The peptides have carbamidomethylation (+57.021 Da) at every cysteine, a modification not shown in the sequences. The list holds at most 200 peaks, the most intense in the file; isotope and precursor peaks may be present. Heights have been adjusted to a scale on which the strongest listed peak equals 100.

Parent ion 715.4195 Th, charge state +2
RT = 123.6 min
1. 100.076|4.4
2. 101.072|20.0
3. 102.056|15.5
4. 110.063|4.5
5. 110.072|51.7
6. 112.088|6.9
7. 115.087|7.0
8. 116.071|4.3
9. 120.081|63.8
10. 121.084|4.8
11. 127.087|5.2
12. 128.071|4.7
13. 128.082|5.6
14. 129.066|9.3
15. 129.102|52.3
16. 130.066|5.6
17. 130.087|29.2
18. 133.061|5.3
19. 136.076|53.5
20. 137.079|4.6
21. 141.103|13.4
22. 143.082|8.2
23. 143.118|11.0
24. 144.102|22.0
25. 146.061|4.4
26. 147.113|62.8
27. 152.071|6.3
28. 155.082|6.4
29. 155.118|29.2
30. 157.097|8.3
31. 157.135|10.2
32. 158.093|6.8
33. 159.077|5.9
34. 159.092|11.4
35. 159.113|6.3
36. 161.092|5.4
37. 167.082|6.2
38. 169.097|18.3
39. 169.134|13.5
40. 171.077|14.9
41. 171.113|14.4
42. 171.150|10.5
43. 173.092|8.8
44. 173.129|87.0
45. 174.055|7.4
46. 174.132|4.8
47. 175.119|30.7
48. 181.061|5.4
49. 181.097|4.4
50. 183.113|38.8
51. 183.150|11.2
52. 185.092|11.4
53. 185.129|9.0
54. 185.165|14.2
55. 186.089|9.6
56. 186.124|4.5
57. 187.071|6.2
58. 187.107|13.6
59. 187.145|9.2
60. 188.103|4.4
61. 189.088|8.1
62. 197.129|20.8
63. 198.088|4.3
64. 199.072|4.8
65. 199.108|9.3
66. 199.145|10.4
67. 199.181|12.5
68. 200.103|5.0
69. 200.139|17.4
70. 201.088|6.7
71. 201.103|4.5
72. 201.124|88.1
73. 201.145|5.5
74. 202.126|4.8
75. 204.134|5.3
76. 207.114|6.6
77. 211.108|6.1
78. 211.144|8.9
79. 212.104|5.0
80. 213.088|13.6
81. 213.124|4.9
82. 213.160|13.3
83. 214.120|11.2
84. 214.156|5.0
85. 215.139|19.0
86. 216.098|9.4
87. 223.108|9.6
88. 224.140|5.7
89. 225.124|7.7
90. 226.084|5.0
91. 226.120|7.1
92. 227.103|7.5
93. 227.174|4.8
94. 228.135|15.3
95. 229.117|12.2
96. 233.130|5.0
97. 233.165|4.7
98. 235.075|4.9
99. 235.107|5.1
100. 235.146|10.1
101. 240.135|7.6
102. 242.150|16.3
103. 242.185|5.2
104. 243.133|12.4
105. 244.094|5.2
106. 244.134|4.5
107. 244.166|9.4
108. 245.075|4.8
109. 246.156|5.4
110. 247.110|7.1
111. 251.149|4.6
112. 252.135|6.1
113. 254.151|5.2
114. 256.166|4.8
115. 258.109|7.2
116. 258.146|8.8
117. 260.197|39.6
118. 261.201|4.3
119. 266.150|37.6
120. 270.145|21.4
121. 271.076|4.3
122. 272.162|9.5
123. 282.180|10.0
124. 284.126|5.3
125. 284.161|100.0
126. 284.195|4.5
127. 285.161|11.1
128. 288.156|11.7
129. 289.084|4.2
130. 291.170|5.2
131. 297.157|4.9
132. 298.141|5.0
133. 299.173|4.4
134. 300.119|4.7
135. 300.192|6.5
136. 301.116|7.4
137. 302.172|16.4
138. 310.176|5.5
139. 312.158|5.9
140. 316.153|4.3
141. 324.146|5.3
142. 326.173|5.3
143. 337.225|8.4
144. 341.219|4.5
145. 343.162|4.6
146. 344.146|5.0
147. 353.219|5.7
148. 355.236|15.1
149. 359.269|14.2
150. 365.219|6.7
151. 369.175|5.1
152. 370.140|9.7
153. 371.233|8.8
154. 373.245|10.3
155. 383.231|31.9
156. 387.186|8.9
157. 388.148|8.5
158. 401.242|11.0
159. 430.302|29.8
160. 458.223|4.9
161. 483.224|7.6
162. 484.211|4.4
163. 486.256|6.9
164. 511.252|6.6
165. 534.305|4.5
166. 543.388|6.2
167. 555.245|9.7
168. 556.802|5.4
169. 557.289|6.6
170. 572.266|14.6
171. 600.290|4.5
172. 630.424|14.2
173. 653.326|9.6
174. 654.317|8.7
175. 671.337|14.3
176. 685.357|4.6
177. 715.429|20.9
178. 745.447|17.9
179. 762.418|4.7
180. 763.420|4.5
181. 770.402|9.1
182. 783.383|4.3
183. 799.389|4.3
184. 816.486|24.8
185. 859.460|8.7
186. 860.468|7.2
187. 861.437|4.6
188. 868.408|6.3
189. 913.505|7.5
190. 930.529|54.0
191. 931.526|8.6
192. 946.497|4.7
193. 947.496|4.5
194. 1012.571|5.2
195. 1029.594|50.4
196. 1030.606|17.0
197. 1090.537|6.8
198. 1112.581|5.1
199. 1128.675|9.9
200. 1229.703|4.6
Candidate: LSTVVNADSIAVLK
Assignment confidence: almost certain
PTMs: none | Theoretical neutral mass: 1428.8188 Da | Matched intensity: 40% | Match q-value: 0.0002 | Order not shown by the fragments: L1-S2
Annotation:
147.11 → y1+
260.20 → y2+
359.27 → y3+
430.30 → y4+
543.39 → y5+
630.42 → y6+
745.45 → y7+
816.49 → y8+
930.53 → y9+
1029.59 → y10+
1128.68 → y11+
1229.70 → y12+
201.12 → b2+
302.17 → b3+
401.24 → b4+
129.10 → y1-H2O+
130.09 → y1-NH3+
242.19 → y2-H2O+
913.51 → y9-NH3+
1012.57 → y10-NH3+
183.11 → b2-H2O+
284.16 → b3-H2O+
383.23 → b4-H2O+
783.38 → b8-NH3+
173.13 → a2+
373.25 → a4+
254.15 → internal-SIA-H2O
270.15 → internal-STV-H2O
272.16 → internal-SIA
282.18 → internal-TVV-H2O
288.16 → internal-STV
298.14 → internal-DSI-H2O
300.19 → internal-TVV
301.12 → internal-NAD
316.15 → internal-DSI
371.23 → internal-SIAV
387.19 → internal-ADSI
388.15 → internal-NADS
174.13 → a2+ M+1
202.13 → b2+ M+1
261.20 → y2+ M+1
285.16 → b3-H2O+ M+1
931.53 → y9+ M+1
1030.61 → y10+ M+1

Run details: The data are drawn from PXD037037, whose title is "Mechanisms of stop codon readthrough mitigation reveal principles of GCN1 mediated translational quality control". The study covers Caenorhabditis elegans and Homo sapiens. enzyme=trypsin. Spectra from Q Exactive HF, fragmentation method HCD.